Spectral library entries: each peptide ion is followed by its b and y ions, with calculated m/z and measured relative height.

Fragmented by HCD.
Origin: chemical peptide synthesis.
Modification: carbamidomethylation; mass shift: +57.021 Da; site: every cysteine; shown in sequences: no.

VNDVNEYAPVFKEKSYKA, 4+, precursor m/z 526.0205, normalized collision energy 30
214.119; I=7 <b2>
218.150; I=6 <y2>
329.146; I=18 <b3>
381.213; I=2 <y3>
399.561; I=36 <y10+++>
423.240; I=4 <y11+++>
427.243; I=1 <y7++>
428.214; I=5 <b4>
468.245; I=3 <y4>
500.777; I=9 <y8++>
542.257; I=6 <b5>
550.311; I=8 <y9++>
558.623; I=1 <y14+++>
596.340; I=3 <y5>
598.837; I=100 <y10++>
634.356; I=31 <y11++>
671.299; I=21 <b6>
715.888; I=13 <y12++>
725.383; I=3 <y6>
780.409; I=3 <y13++>
834.363; I=3 <b7>
837.430; I=8 <y14++>
853.478; I=3 <y7>
886.965; I=2 <y15++>
1000.546; I=7 <y8>
1099.615; I=2 <y9>
1196.667; I=2 <y10>

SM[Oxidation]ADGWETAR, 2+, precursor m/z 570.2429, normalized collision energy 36
175.119; I=19 <y1>
235.075; I=48 <b2>
246.156; I=7 <y2>
306.112; I=8 <b3>
347.204; I=23 <y3>
421.139; I=3 <b4>
476.246; I=25 <y4>
662.326; I=13 <y5>
719.347; I=90 <y6>
834.374; I=46 <y7>
905.411; I=100 <y8>

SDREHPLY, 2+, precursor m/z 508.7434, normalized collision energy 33
182.081; I=4 <y1>
295.165; I=6 <y2>
313.138; I=14 <b5++>
359.167; I=3 <b3>
361.664; I=29 <b6++>
392.218; I=14 <y3>
418.206; I=15 <b7++>
488.210; I=6 <b4>
625.269; I=100 <b5>
835.406; I=1 <b7>

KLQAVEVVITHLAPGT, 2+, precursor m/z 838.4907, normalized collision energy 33
120.066; I=3 <y1>
177.087; I=1 <y2>
242.186; I=8 <b2>
274.140; I=100 <y3>
345.177; I=31 <y4>
370.245; I=10 <b3>
434.269; I=5 <b8++>
441.282; I=10 <b4>
458.261; I=1 <y5>
490.811; I=3 <b9++>
540.350; I=17 <b5>
541.334; I=8 <b10++>
595.320; I=8 <y6>
609.864; I=70 <b11++>
666.406; I=64 <b12++>
669.393; I=8 <b6>
696.367; I=6 <y7>
701.924; I=74 <b13++>
750.451; I=3 <b14++>
768.461; I=14 <b7>
774.443; I=1 <y15++>
778.962; I=2 <b15++>
809.452; I=4 <y8>
867.530; I=22 <b8>
908.520; I=5 <y9>
980.614; I=14 <b9>
1007.588; I=3 <y10>
1081.662; I=25 <b10>
1136.631; I=7 <y11>
1218.720; I=6 <b11>
1235.699; I=3 <y12>
1306.737; I=4 <y13>
1331.805; I=10 <b12>
1402.842; I=18 <b13>
1434.795; I=2 <y14>

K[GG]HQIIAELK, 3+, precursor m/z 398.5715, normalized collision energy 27
147.113; I=21 <y1>
230.642; I=2 <y4++>
254.635; I=4 <b3++>
260.197; I=53 <y2>
287.184; I=6 <y5++>
311.177; I=2 <b4++>
380.204; I=4 <b2>
389.239; I=10 <y3>
407.755; I=2 <y7++>
460.277; I=100 <y4>
476.285; I=33 <y8++>
508.263; I=5 <b3>
573.361; I=52 <y5>
621.347; I=10 <b4>
686.445; I=16 <y6>
734.431; I=1 <b5>
805.468; I=3 <b6>
814.503; I=17 <y7>
951.562; I=5 <y8>

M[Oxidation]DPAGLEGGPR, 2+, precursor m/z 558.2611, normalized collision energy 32
263.070; I=32 <b2>
272.172; I=1 <y2>
329.193; I=2 <y3>
360.122; I=6 <b3>
386.215; I=14 <y4>
427.230; I=63 <y9++>
431.159; I=2 <b4>
488.181; I=2 <b5>
515.257; I=16 <y5>
601.265; I=2 <b6>
628.341; I=7 <y6>
685.363; I=42 <y7>
756.400; I=29 <y8>
853.453; I=100 <y9>
968.480; I=8 <y10>

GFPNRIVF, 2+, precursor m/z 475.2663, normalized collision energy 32
166.086; I=29 <y1>
205.097; I=7 <b2>
265.155; I=6 <y2>
373.221; I=39 <y6++>
534.340; I=5 <y4>
572.294; I=6 <b5>
648.383; I=23 <y5>
685.378; I=7 <b6>
745.436; I=100 <y6>
784.446; I=5 <b7>

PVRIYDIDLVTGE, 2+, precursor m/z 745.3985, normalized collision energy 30
148.060; I=25 <y1>
197.128; I=100 <b2>
205.082; I=28 <y2>
306.130; I=46 <y3>
353.230; I=4 <b3>
372.706; I=4 <b6++>
405.198; I=5 <y4>
429.248; I=4 <b7++>
466.314; I=2 <b4>
486.761; I=62 <b8++>
543.303; I=23 <b9++>
592.837; I=2 <b10++>
629.377; I=4 <b5>
643.361; I=11 <b11++>
744.404; I=15 <b6>
857.488; I=8 <b7>
972.515; I=64 <b8>
1085.599; I=53 <b9>
1184.667; I=41 <b10>
1285.715; I=4 <b11>
1293.668; I=46 <y11>
1342.737; I=1 <b12>
1392.737; I=7 <y12>

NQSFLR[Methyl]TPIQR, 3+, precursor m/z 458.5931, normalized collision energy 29
175.119; I=4 <y1>
243.109; I=7 <b2>
257.161; I=4 <y4++>
303.178; I=4 <y2>
392.743; I=10 <y6++>
416.262; I=4 <y3>
449.285; I=17 <y7++>
513.314; I=13 <y4>
522.819; I=36 <y8++>
566.335; I=100 <y9++>
614.362; I=5 <y5>
630.365; I=13 <y10++>

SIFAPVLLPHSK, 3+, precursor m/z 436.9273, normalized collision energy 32
147.113; I=2 <y1>
201.123; I=22 <b2>
234.145; I=13 <y2>
234.632; I=4 <y4++>
348.192; I=11 <b3>
371.204; I=19 <y3>
397.250; I=2 <y7++>
419.229; I=6 <b4>
445.777; I=33 <y8++>
468.257; I=100 <y4>
481.295; I=2 <y9++>
516.282; I=2 <b5>
581.341; I=22 <y5>
615.350; I=2 <b6>
694.425; I=57 <y6>
793.493; I=21 <y7>
890.546; I=15 <y8>
961.583; I=1 <y9>

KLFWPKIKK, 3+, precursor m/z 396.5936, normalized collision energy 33
147.113; I=55 <y1>
242.186; I=26 <b2>
275.208; I=37 <y2>
307.223; I=11 <y5++>
388.292; I=29 <y3>
389.255; I=5 <b3>
400.263; I=13 <y6++>
473.797; I=11 <y7++>
516.387; I=16 <y4>
521.334; I=3 <b8++>
530.339; I=11 <y8++>
575.334; I=8 <b4>
613.440; I=100 <y5>
672.387; I=8 <b5>
799.519; I=32 <y6>
946.587; I=8 <y7>

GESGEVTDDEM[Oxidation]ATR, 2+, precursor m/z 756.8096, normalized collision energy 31
175.119; I=6 <y1>
187.071; I=36 <b2>
274.103; I=43 <b3>
276.167; I=6 <y2>
331.125; I=6 <b4>
347.204; I=7 <y3>
460.167; I=15 <b5>
477.695; I=3 <y8++>
494.239; I=7 <y4>
527.229; I=2 <y9++>
559.236; I=3 <b6>
623.282; I=12 <y5>
660.284; I=3 <b7>
738.309; I=18 <y6>
853.336; I=33 <y7>
954.383; I=100 <y8>
1053.452; I=47 <y9>
1182.494; I=7 <y10>
1239.516; I=12 <y11>
1326.548; I=12 <y12>

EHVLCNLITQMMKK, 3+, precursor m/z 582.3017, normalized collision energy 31
147.113; I=10 <y1>
267.109; I=22 <b2>
275.208; I=9 <y2>
320.150; I=2 <b5++>
366.177; I=17 <b3>
377.171; I=9 <b6++>
383.701; I=10 <y6++>
406.248; I=8 <y3>
433.713; I=8 <b7++>
440.243; I=6 <y7++>
479.261; I=10 <b4>
490.255; I=1 <b8++>
496.785; I=2 <y8++>
537.289; I=13 <y4>
540.779; I=2 <b9++>
553.807; I=2 <y9++>
633.822; I=10 <y10++>
639.292; I=12 <b5>
665.347; I=12 <y5>
690.364; I=15 <y11++>
739.898; I=14 <y12++>
753.335; I=49 <b6>
766.395; I=100 <y6>
808.428; I=1 <y13++>
866.419; I=30 <b7>
879.479; I=41 <y7>
979.503; I=3 <b8>
992.563; I=5 <y8>
1106.606; I=4 <y9>
1266.637; I=2 <y10>

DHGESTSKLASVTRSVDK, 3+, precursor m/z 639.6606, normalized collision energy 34
147.113; I=52 <y1>
253.093; I=100 <b2>
262.140; I=16 <y2>
310.115; I=14 <b3>
439.157; I=20 <b4>
446.248; I=6 <y8++>
481.767; I=6 <y9++>
538.309; I=12 <y10++>
627.237; I=6 <b6>
705.389; I=19 <y6>
714.269; I=17 <b7>
739.912; I=12 <y14++>
804.457; I=22 <y7>
828.421; I=7 <b16++>
832.944; I=40 <y16++>
842.364; I=9 <b8>
885.935; I=7 <b17++>
891.489; I=42 <y8>
962.527; I=61 <y9>
1075.611; I=25 <y10>